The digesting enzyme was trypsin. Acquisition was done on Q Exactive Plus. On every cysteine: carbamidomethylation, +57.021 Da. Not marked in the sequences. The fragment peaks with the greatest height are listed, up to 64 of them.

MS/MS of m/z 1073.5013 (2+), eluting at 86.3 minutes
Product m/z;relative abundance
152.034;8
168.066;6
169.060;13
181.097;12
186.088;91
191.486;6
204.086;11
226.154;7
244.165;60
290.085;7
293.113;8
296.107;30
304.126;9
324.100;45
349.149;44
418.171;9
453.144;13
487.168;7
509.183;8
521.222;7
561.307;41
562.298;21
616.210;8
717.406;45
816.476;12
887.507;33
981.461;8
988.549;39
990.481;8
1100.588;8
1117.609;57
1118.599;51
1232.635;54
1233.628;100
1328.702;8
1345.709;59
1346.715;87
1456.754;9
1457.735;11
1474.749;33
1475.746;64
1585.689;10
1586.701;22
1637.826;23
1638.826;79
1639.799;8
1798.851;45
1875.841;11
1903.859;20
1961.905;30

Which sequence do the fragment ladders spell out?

Converting the precursor at m/z 1073.5013 (2+) to neutral mass gives 2144.988 Da.

The y ladder begins at 19.018 (water plus a proton) and is read from the C-terminus:
y2 244.165: +225.147 = a mass that would fit K + P
y? 561.307: +317.142 = residues left unassigned
y? 717.406: +156.099 = R
y? 816.476: +99.070 = V
y? 887.507: +71.031 = A
y? 988.549: +101.042 = T
y? 1117.609: +129.060 = E
y? 1232.635: +115.026 = D
y? 1345.709: +113.074 = L/I
y? 1474.749: +129.040 = E
y? 1637.826: +163.077 = Y
Step from the final y ion to the whole peptide (MH+): 508.17 = residues left unassigned

The b series goes from the N-terminus, and its starting value is a proton (1.007):
b2 186.088: +185.081 = a mass that would fit A + N, or G + Q
b3 349.149: +163.061 = Y
b4 509.183: +160.034 = C(+57.02)
b? 1585.689: +1076.506 = residues left unassigned

From these steps alone: [185.081]YCYELDETAVR[317.142][225.147]. I and L are not distinguished.

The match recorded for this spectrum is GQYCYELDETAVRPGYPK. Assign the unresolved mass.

Gap 185.081 -> GQ (185.080)
Gap 317.142 -> PGY (317.138)
Gap 225.147 -> PK (225.148)
The peptide's calculated mass is 2144.984 Da.

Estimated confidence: high
Identified fragments:
244.165,y2+
561.307,y5+
717.406,y6+
816.476,y7+
887.507,y8+
988.549,y9+
1117.609,y10+
1232.635,y11+
1345.709,y12+
1474.749,y13+
1637.826,y14+
186.088,b2+
349.149,b3+
509.183,b4+
1585.689,b13+
226.154,y2-H2O+
1100.588,y10-NH3+
1328.702,y12-NH3+
1456.754,y13-H2O+
1457.735,y13-NH3+
169.060,b2-NH3+
293.113,internal-YE
296.107,internal-YC-CO
324.100,internal-YC
453.144,internal-CYE
487.168,internal-YCY
521.222,internal-YELD
616.210,internal-YCYE
1346.715,y12+ 13C